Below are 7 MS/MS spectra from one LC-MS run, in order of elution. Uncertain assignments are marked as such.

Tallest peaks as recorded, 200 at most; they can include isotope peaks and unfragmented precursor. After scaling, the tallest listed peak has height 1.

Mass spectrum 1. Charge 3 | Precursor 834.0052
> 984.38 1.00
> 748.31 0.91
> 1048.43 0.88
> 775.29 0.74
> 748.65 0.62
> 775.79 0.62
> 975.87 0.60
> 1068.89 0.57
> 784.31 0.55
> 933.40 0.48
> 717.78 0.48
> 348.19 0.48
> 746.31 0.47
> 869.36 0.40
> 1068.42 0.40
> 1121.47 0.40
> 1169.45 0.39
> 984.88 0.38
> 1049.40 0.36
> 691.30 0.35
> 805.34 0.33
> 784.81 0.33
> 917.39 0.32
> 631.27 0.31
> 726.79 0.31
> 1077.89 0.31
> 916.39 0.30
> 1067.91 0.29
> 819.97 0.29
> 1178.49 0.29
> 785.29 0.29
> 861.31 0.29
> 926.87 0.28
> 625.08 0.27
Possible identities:
1. EEFKNDDKEN[Deamidated]SDDQNNNDSNK, 75%
2. EEFKN[Deamidated]DDKENSDDQNNNDSNK, 10%
Assigned peaks (best match):
348.19,y3
691.30,y6
805.34,y7
933.40,y8
1048.43,y9
869.36,y15++
926.87,y16++
1121.47,y19++
726.79,b12++
784.31,b13++
916.39,y8-NH3
631.27,b5-NH3
746.31,b6-NH3
861.31,b7-NH3
717.78,b12-H2O++
775.29,b13-H2O++
1067.91,b18-H2O++
775.79,b13-H2O++ 13C
784.81,b13++ 13C
917.39,y8-NH3 13C
1068.42,b18-H2O++ 13C

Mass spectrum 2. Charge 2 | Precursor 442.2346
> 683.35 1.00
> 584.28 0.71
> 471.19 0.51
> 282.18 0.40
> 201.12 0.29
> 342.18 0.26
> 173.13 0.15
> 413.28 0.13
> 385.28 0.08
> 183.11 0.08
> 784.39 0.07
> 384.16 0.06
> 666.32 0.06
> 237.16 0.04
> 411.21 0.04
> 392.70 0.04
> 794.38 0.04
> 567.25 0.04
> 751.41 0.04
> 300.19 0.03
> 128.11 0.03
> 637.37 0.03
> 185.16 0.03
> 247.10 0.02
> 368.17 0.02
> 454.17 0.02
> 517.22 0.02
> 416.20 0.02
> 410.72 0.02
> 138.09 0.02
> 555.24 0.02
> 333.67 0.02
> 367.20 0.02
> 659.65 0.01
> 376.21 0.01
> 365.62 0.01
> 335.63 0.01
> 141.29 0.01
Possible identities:
1. VTVISHNN, 99%
Mods: none; Calculated mass: 882.4559 Da; Mass error: -1.5 ppm; Stretches of unproven order: none
Assigned peaks:
247.10,y2
384.16,y3
471.19,y4
584.28,y5
683.35,y6
342.18,y6++
784.39,y7
392.70,y7++
201.12,b2
300.19,b3
413.28,b4
637.37,b6
751.41,b7
376.21,b7++
454.17,y4-NH3
567.25,y5-NH3
666.32,y6-NH3
333.67,y6-NH3++
183.11,b2-H2O
282.18,b3-H2O
367.20,b7-H2O++
173.13,a2
385.28,a4

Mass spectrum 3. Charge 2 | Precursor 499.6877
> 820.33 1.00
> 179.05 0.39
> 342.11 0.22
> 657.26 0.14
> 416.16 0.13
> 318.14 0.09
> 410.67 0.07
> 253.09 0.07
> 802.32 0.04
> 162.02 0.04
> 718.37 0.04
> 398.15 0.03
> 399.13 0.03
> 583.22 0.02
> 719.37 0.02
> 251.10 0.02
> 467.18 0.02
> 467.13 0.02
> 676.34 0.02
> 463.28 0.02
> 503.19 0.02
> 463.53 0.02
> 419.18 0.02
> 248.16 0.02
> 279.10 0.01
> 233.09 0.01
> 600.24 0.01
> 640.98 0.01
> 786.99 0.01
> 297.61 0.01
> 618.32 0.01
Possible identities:
1. DHYSPGYC[Carbamidomethyl], 99%
Mods: carbamidomethylation on C8; Calculated mass: 997.3600 Da; Mass error: +0.9 ppm; Stretches of unproven order: D1-H2
Assigned peaks:
179.05,y1
342.11,y2
399.13,y3
583.22,y5
253.09,b2
416.16,b3
503.19,b4
600.24,b5
657.26,b6
820.33,b7
410.67,b7++
398.15,b3-H2O
802.32,b7-H2O
233.09,YS-H2O internal
251.10,YS internal
318.14,PGY internal

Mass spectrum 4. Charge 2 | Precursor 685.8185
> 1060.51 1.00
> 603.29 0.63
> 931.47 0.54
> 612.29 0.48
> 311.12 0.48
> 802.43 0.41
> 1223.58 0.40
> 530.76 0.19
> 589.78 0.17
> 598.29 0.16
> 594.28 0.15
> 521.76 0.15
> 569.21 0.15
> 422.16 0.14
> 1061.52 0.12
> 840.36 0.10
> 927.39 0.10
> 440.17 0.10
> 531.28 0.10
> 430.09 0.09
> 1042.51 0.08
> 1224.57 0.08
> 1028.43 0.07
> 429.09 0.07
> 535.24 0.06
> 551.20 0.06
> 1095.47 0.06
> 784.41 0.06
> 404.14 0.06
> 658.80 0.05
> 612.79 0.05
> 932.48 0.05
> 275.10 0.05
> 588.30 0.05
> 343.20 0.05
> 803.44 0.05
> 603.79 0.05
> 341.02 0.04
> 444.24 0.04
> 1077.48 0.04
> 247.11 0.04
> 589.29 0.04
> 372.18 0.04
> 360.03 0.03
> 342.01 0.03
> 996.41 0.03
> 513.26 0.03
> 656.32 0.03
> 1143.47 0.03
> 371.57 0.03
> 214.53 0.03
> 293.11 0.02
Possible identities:
1. KVDTSGTLEEYE, 99%
Mods: none; Calculated mass: 1369.6249 Da; Mass error: -1.8 ppm; Stretches of unproven order: K1-V2, T7-L8
Assigned peaks:
311.12,y2
440.17,y3
569.21,y4
840.36,y7
927.39,y8
1028.43,y9
1143.47,y10
343.20,b3
444.24,b4
531.28,b5
588.30,b6
802.43,b8
931.47,b9
1060.51,b10
530.76,b10++
1223.58,b11
612.29,b11++
293.11,y2-H2O
422.16,y3-H2O
551.20,y4-H2O
513.26,b5-H2O
784.41,b8-H2O
1042.51,b10-H2O
521.76,b10-H2O++
603.29,b11-H2O++
535.24,LEEY internal
603.79,b11-H2O++ 13C
612.79,b11++ 13C
932.48,b9 13C
1061.52,b10 13C
1224.57,b11 13C

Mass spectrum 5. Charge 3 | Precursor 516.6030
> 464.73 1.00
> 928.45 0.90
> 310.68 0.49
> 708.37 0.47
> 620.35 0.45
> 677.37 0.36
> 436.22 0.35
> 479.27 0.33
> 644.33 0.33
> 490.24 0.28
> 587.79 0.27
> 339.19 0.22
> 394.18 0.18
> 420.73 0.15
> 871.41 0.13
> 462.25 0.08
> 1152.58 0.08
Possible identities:
1. HAANIIGYGNYINK, 90%
Mods: none; Calculated mass: 1546.7892 Da; Mass error: -1.3 ppm; Stretches of unproven order: H1-N4, G9-Y11, N13-K14
Assigned peaks:
708.37,y6
436.22,y7++
928.45,y8
464.73,y8++
394.18,b4
620.35,b6
310.68,b6++
677.37,b7
339.19,b7++
420.73,b8++
587.79,b11++
644.33,b12++
490.24,b5-NH3

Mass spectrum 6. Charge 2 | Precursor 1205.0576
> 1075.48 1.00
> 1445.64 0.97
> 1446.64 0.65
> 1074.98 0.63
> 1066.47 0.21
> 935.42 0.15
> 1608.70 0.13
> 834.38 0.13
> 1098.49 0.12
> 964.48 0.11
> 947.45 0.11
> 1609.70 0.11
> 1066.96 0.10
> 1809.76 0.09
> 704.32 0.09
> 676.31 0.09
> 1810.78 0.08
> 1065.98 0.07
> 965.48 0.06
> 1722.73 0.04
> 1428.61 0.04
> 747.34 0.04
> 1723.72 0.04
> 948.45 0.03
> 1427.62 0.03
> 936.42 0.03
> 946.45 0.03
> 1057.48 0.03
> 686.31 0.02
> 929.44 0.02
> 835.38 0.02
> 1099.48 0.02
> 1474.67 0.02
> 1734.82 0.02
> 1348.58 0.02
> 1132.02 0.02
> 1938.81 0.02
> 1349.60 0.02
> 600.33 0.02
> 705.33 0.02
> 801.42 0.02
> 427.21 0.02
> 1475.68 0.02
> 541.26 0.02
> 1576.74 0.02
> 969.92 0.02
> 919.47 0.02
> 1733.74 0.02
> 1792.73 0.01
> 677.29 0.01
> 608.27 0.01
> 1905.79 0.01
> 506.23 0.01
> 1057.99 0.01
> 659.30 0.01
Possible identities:
1. FLPLESNYPYSYTSAGNSC[Propionamide]PK, 70%
Assigned peaks:
676.31,y6
747.34,y7
834.38,y8
935.42,y9
1098.49,y10
1348.58,y12
1445.64,y13
1608.70,y14
1722.73,y15
1809.76,y16
1938.81,y17
969.92,y17++
1074.98,y19++
600.33,b5
801.42,b7
964.48,b8
1474.67,b12
1427.62,y13-H2O
1428.61,y13-NH3
1792.73,y16-NH3
1065.98,y19-H2O++
1066.47,y19-NH3++
947.45,b8-NH3
704.32,PLESNY internal
705.33,PLESNY internal 13C
835.38,y8 13C
948.45,b8-NH3 13C
965.48,b8 13C
1075.48,y19++ 13C
1446.64,y13 13C
1475.68,b12 13C
1609.70,y14 13C
1723.72,y15 13C

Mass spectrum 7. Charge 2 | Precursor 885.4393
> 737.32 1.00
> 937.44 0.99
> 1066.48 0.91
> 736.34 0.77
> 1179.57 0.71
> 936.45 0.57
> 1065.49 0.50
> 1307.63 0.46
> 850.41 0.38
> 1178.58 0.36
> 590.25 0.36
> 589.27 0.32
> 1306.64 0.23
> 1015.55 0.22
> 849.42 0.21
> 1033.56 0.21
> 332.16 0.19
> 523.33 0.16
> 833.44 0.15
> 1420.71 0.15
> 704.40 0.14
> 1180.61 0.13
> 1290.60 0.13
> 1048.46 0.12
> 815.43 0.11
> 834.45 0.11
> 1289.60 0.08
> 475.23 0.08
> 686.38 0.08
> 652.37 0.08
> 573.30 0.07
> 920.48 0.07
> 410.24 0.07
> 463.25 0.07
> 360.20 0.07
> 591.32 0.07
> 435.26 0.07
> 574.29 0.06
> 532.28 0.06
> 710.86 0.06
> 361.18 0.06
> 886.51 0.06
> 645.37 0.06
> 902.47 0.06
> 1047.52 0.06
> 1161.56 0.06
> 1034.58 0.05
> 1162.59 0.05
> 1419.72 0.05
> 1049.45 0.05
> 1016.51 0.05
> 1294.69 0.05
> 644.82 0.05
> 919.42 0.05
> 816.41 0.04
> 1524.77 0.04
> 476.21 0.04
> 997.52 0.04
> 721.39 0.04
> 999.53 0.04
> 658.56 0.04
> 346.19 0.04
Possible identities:
1. YSVIQLESLFN[Deamidated]DNAR, 50%
2. YSVIQLESLFNDN[Deamidated]AR, 45%
Assigned peaks (best match):
360.20,y3
475.23,y4
590.25,y5
737.32,y6
850.41,y7
937.44,y8
1066.48,y9
1179.57,y10
1307.63,y11
1420.71,y12
710.86,y12++
463.25,b4
591.32,b5
704.40,b6
833.44,b7
920.48,b8
1033.56,b9
1048.46,y9-H2O
1049.45,y9-NH3
1161.56,y10-H2O
1290.60,y11-NH3
332.16,b3-H2O
573.30,b5-H2O
574.29,b5-NH3
686.38,b6-H2O
815.43,b7-H2O
816.41,b7-NH3
902.47,b8-H2O
1015.55,b9-H2O
435.26,a4

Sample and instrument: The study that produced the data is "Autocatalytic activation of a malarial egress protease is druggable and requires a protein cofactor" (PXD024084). The biological source of the sample is Plasmodium falciparum 3D7. Sample details: material: schizonts (in human erythrocytes); extract: anti-HA immunoprecipitate, SDS-PAGE gel band; fraction: gel band A. The peptides result from digestion with trypsin. For these measurements the instrument was Orbitrap Fusion Lumos and fragmentation was done by CID.